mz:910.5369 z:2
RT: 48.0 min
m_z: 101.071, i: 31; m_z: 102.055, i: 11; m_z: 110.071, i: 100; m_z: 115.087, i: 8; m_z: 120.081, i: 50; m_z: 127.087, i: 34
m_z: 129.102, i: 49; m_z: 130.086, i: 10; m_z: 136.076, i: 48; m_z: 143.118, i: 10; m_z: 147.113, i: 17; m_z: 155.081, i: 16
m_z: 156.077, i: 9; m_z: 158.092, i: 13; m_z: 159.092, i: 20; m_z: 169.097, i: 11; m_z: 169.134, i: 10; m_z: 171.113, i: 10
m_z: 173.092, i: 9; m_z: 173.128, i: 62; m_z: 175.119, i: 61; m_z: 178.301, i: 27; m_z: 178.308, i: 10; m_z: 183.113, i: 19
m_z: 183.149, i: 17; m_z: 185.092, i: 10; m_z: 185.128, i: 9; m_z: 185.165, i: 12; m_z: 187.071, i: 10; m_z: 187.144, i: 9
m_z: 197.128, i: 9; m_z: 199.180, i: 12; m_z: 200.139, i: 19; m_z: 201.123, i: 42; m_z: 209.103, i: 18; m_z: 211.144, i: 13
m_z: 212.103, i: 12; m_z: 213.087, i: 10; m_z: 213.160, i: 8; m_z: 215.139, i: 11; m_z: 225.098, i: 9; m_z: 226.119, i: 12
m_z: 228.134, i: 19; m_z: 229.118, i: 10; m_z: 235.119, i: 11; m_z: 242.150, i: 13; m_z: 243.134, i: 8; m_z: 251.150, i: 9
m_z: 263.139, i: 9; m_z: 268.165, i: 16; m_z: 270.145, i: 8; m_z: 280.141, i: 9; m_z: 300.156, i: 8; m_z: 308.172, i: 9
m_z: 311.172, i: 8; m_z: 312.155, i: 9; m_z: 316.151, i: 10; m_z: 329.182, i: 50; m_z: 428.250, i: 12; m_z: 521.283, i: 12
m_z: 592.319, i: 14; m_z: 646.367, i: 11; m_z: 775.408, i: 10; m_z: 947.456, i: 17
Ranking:
1. SIQVLAIQAHAVVETLK (confidence 85%)
2. something unlisted (confidence 15%)
Modifications: none
Monoisotopic mass: 1819.0567 Da
Error: +1.4 ppm
Bond coverage: 4 of 16
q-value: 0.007
Protein's organism: Scylla paramamosain
Neutral mass: 1819.059 Da
Order not fixed by the main ion series: S1-I2, L5-L16
Matched peaks:
m_z: 101.071, i: 31, annotation: imm(Q); m_z: 102.055, i: 11, annotation: imm(E); m_z: 110.071, i: 100, annotation: imm(H); m_z: 115.087, i: 8, annotation: ?; m_z: 120.081, i: 50, annotation: ?; m_z: 127.087, i: 34, annotation: ?
m_z: 129.102, i: 49, annotation: y_1-H2O; m_z: 130.086, i: 10, annotation: y_1-NH3; m_z: 136.076, i: 48, annotation: ?; m_z: 143.118, i: 10, annotation: ?; m_z: 147.113, i: 17, annotation: y_1; m_z: 155.081, i: 16, annotation: ?
m_z: 156.077, i: 9, annotation: ?; m_z: 158.092, i: 13, annotation: ?; m_z: 159.092, i: 20, annotation: ?; m_z: 169.097, i: 11, annotation: ?; m_z: 169.134, i: 10, annotation: ?; m_z: 171.113, i: 10, annotation: ?
m_z: 173.092, i: 9, annotation: ?; m_z: 173.128, i: 62, annotation: a_2; m_z: 175.119, i: 61, annotation: ?; m_z: 178.301, i: 27, annotation: ?; m_z: 178.308, i: 10, annotation: ?; m_z: 183.113, i: 19, annotation: b_2-H2O
m_z: 183.149, i: 17, annotation: ?; m_z: 185.092, i: 10, annotation: ?; m_z: 185.128, i: 9, annotation: ?; m_z: 185.165, i: 12, annotation: ?; m_z: 187.071, i: 10, annotation: ?; m_z: 187.144, i: 9, annotation: ?
m_z: 197.128, i: 9, annotation: ?; m_z: 199.180, i: 12, annotation: ?; m_z: 200.139, i: 19, annotation: ?; m_z: 201.123, i: 42, annotation: b_2; m_z: 209.103, i: 18, annotation: ?; m_z: 211.144, i: 13, annotation: ?
m_z: 212.103, i: 12, annotation: ?; m_z: 213.087, i: 10, annotation: ?; m_z: 213.160, i: 8, annotation: ?; m_z: 215.139, i: 11, annotation: ?; m_z: 225.098, i: 9, annotation: ?; m_z: 226.119, i: 12, annotation: ?
m_z: 228.134, i: 19, annotation: ?; m_z: 229.118, i: 10, annotation: ?; m_z: 235.119, i: 11, annotation: ?; m_z: 242.150, i: 13, annotation: ?; m_z: 243.134, i: 8, annotation: ?; m_z: 251.150, i: 9, annotation: ?
m_z: 263.139, i: 9, annotation: ?; m_z: 268.165, i: 16, annotation: ?; m_z: 270.145, i: 8, annotation: ?; m_z: 280.141, i: 9, annotation: internal AHA; m_z: 300.156, i: 8, annotation: ?; m_z: 308.172, i: 9, annotation: internal HAV
m_z: 311.172, i: 8, annotation: b_3-H2O; m_z: 312.155, i: 9, annotation: b_3-NH3; m_z: 316.151, i: 10, annotation: ?; m_z: 329.182, i: 50, annotation: b_3; m_z: 428.250, i: 12, annotation: b_4; m_z: 521.283, i: 12, annotation: ?
m_z: 592.319, i: 14, annotation: ?; m_z: 646.367, i: 11, annotation: ?; m_z: 775.408, i: 10, annotation: ?; m_z: 947.456, i: 17, annotation: ?

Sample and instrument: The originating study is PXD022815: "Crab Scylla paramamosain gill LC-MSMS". Sampled organism(s): Scylla paramamosain. Protease: trypsin. Fragmentation by HCD; spectra measured on Orbitrap Fusion Lumos.